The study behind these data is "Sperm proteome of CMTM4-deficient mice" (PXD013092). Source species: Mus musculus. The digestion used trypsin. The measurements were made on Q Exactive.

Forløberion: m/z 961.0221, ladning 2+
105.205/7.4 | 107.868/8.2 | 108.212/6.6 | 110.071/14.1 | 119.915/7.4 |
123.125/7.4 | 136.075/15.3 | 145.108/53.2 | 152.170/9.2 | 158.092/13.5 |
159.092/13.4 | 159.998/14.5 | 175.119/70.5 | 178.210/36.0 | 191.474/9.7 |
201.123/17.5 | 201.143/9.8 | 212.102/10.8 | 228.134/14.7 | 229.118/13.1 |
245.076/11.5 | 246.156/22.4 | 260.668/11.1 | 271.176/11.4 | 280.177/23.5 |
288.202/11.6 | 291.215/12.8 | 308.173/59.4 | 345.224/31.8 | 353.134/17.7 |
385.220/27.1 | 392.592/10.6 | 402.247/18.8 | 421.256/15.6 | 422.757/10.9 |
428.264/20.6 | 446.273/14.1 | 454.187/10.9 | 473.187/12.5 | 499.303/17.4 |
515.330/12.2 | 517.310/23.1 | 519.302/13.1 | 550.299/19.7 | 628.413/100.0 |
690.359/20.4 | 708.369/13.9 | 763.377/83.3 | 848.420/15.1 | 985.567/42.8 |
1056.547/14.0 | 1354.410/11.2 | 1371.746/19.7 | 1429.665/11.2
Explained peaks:
175.119 → y1 +R
288.202 → y2 +L
402.247 → y3 +N
515.330 → y4 +I
628.413 → y5 +I
985.567 → y8 +EID
1371.746 → y12
308.173 → b1 +(itraq4)-Y
421.256 → b2 +L
550.299 → b3 +E
708.369 → b5 +GT
158.092 → y1-NH3
271.176 → y2-NH3
385.220 → y3-NH3
690.359 → b5-H2O
280.177 → a1
201.123 → internal-LD-CO
228.134 → internal-IN
229.118 → internal-LD
245.076 → internal-DE
473.187 → internal-DEID
136.075 → Y immonium
145.108 → intact tag
Proposed peptides: {"(itraq4)-YLEGTLDEIDIINLR": 0.99}
Mods: an iTRAQ 4-plex tag on the N-terminus; Monoisotopic mass: 1920.0326 Da; Precursor error: -1.5 ppm; Intensity explained: 55%; Bonds covered: 10 of 14; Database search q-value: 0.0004; Protein: Kinesin-like protein KIF9 (Kif9, Q9WV04); Protein positions: 402-416; Measured neutral mass: 1920.030 Da